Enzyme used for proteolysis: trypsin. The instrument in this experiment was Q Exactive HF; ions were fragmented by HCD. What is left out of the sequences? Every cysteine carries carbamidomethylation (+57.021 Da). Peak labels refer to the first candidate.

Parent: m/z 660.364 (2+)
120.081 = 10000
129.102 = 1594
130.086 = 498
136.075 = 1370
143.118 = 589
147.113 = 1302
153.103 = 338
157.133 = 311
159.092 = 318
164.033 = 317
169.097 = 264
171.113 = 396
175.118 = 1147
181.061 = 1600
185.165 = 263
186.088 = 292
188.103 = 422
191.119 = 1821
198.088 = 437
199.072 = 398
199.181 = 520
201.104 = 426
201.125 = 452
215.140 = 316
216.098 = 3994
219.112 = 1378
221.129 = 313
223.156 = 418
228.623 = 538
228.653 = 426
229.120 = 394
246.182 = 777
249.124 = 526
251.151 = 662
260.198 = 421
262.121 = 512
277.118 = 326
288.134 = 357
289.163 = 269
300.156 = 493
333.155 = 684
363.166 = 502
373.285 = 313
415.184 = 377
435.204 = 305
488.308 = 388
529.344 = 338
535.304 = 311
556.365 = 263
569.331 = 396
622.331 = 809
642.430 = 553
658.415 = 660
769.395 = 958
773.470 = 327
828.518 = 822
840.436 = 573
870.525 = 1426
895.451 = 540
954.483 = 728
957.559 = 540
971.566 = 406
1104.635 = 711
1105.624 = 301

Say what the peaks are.
m/z 120.08: imm. F
m/z 216.10: b2
m/z 129.10: y1-18
m/z 147.11: y1
m/z 828.52: y8
m/z 1104.64: y10
m/z 658.42: y6
m/z 143.12: internal GI-28
m/z 957.56: y9
m/z 249.12: internal FE-28
m/z 363.17: b3
m/z 130.09: y1-17
m/z 300.16: internal EGI
m/z 201.13: internal DL-28
m/z 198.09: b2-18
m/z 188.10: a2
m/z 260.20: y2
m/z 199.07: b2-17
m/z 171.11: internal GI
m/z 229.12: internal DL
m/z 488.31: y4
m/z 277.12: internal FE
m/z 373.29: y3

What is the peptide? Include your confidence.
SQFEGIVADLIK [high, 99%]
Looks chimeric with: HLGMIAGGTGITPMLQLIR [z=3] - y1 175.12, b2 251.15, y4 529.34, y5 642.43, y6 773.47, y7 870.53, b10 895.45, y8 971.57